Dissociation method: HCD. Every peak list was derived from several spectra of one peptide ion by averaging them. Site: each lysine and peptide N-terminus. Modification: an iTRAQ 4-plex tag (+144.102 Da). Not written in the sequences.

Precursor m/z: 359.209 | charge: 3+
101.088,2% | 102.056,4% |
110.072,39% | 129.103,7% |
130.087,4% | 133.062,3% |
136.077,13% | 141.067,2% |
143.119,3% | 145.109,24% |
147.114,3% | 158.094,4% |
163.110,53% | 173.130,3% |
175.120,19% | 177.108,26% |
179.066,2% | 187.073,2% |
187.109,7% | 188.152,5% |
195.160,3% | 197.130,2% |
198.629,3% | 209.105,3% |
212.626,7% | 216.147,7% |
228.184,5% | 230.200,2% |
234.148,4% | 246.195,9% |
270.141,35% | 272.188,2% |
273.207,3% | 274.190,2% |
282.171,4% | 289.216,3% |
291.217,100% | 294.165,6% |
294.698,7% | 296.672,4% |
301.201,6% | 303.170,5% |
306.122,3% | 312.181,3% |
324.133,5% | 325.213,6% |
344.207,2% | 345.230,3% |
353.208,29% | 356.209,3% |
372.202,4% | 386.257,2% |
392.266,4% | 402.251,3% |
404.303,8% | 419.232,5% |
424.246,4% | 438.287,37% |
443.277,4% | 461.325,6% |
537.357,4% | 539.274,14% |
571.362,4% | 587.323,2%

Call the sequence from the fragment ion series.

The precursor at m/z 359.209, charge 3+, has a neutral mass of 1074.605 Da.

Take water plus a proton (19.018) as the start and read the y series from the C-terminus:
y1 291.217: +272.199 = K(+144.10)
y2 438.287: +147.070 = F
y3 537.357: +99.070 = V
MH+ - last y ion: 538.26 = a gap (residues unknown)

The b series goes from the N-terminus, and its starting value is a proton (1.007):
b1 216.147: +215.140 = A with the terminal +144.10
b2 353.208: +137.061 = H
b3 424.246: +71.038 = A
b4 539.274: +115.028 = D
How far from the last b ion to MH+ minus water? 518.33 = a gap (residues unknown)

Spectrum assigned to AHADVFK (calc. 1074.607 Da).

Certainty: 99%
Assigned peaks:
| m/z | ion |
|---|---|
| 110.072 | immonium H |
| 145.109 | tag ion |
| 177.108 | b(2)++ |
| 187.073 | internal AD |
| 188.152 | a(1) |
| 209.105 | internal HA |
| 212.626 | b(3)++ |
| 216.147 | b(1) |
| 270.141 | b(4)++ |
| 273.207 | y(1)-H2O |
| 274.190 | y(1)-NH3 |
| 291.217 | y(1) |
| 324.133 | internal HAD |
| 325.213 | a(2) |
| 353.208 | b(2) |
| 424.246 | b(3) |
| 438.287 | y(2) |
| 537.357 | y(3) |
| 539.274 | b(4) |